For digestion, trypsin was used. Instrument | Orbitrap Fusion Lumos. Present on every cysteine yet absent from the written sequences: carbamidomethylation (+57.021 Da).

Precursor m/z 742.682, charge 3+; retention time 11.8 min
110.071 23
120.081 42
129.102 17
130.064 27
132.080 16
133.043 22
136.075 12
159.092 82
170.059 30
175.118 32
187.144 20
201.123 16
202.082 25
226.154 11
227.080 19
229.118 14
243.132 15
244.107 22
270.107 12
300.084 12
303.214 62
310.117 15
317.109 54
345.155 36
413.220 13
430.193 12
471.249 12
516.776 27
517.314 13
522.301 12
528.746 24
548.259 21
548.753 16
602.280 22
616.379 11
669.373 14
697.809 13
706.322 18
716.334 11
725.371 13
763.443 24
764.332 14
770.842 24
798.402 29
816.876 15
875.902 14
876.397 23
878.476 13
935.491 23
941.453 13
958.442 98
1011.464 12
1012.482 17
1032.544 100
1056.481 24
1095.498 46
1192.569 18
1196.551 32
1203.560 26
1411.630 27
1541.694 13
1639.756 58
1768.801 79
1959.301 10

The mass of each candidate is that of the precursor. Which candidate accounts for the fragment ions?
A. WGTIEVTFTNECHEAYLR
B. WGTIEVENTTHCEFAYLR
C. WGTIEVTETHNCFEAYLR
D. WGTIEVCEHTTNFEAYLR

B

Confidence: near certain, 99%
Annotation: 110.071 is Imm-H | 120.081 is Imm-F | 133.043 is Imm-C(cam) | 136.075 is Imm-Y | 159.092 is Imm-W | 175.118 is y1 | 201.123 is int EV-CO | 229.118 is int EV | 243.132 is int IE | 244.107 is b2 | 345.155 is b3 | 522.301 is y4 | 548.259 is y8++ | 669.373 is y5 | 697.809 is y11-NH3++ | 706.322 is y11++ | 770.842 is y12++ | 798.402 is y6 | 875.902 is y14-H2O++ | 876.397 is y14-NH3++ | 941.453 is y15++ | 958.442 is y7 | 1011.464 is y17-H2O++ | 1012.482 is b9-H2O | 1095.498 is y8 | 1196.551 is y9 | 1411.630 is y11 | 1639.756 is y13 | 1768.801 is y14